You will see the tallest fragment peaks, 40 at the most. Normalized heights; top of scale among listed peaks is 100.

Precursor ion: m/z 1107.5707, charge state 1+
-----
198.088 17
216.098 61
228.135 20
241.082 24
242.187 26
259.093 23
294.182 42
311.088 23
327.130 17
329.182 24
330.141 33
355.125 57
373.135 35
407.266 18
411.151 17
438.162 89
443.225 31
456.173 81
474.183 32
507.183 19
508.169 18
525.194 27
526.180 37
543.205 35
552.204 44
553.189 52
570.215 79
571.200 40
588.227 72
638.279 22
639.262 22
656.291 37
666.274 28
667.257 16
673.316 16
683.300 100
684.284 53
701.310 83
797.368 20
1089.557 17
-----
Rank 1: EENTNILKF - very high
PTMs: none | Theoretical neutral mass: 1106.5608 Da | Precursor error: +2.4 ppm | Explained intensity: 61% | Backbone bonds with an ion: 6 of 8 | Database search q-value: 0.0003 | Protein's organism: Homo sapiens | Observed mass: 1106.563 Da
Explained peaks: int NT-H2O = 198.088, int NT = 216.098, int NI = 228.135, int LK = 242.187, b2+ = 259.093, y2+ = 294.182, int TNI = 329.182, int NTN = 330.141, b3+ = 373.135, y3+ = 407.266, int NTNI = 443.225, b4-H2O+ = 456.173, b4+ = 474.183, b5-H2O+ = 570.215, b5-NH3+ = 571.200, b5+ = 588.227, a6+ = 673.316, b6-H2O+ = 683.300, b6-NH3+ = 684.284, b6+ = 701.310, b7-NH3+ = 797.368, precursor-H2O+ = 1089.557

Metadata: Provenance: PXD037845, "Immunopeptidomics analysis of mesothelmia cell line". The origin of the sample is Homo sapiens. The samples were not digested with a protease. Acquisition was done on Orbitrap Fusion.